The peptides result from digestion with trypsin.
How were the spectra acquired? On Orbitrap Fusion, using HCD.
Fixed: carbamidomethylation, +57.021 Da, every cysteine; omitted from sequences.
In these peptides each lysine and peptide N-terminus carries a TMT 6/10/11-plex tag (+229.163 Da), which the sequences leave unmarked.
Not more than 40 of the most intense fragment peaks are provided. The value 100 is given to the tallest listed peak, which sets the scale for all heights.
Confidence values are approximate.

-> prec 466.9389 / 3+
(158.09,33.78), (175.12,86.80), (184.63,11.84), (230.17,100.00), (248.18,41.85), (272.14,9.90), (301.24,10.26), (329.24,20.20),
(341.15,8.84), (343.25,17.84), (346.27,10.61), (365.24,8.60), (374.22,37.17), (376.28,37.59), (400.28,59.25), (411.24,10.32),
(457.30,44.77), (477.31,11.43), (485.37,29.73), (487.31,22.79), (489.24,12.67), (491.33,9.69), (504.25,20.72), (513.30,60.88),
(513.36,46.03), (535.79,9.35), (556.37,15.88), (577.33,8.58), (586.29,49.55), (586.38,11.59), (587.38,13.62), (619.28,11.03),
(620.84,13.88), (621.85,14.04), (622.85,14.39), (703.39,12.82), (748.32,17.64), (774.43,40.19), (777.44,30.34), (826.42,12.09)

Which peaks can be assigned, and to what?
y1+ +R 175.12
y3+ +QA 374.22
y4+ +D 489.24
y5+ +P 586.29
y9++ 535.79
b1+ +V 329.24
b2+ +Q 457.30
b3+ +V 556.37
b7++ 513.30
b8++ +Q 577.33
y1-NH3+ 158.09
y7-NH3+ 826.42
a1+ 301.24
int PDQ 341.15
intact tag 230.17

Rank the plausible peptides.
VQVTRPDQAR, probability 99%